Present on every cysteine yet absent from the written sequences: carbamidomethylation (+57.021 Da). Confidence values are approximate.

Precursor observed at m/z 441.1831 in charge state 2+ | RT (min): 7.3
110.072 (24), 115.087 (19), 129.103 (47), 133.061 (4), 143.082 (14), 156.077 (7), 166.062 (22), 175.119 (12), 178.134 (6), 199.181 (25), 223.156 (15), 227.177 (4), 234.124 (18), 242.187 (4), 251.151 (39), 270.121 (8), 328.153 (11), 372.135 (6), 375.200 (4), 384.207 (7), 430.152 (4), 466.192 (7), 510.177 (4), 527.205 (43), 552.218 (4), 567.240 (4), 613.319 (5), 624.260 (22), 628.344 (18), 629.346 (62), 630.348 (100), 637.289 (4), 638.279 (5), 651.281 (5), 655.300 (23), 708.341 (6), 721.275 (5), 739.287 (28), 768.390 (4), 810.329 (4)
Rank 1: AADGTMCR (99%)
Calculated mass: 880.3531 Da | Precursor mass error: -1.7 ppm | Share of listed intensity explained: 18% | Precursor neutral mass: 880.352 Da | Stretches of unproven order: M6-C7
Assigned peaks: 115.087 (a2); 143.082 (b2); 175.119 (y1); 466.192 (y3); 567.240 (y4); 624.260 (y5); 721.275 (y6-H2O); 739.287 (y6); 810.329 (y7)

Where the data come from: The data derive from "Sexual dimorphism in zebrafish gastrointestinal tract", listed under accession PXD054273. Sample: Danio rerio. The sample: material: gastrointestinal tract. Proteins were subjected to digestion with trypsin. Acquisition details: instrument Q Exactive HF, fragmentation HCD.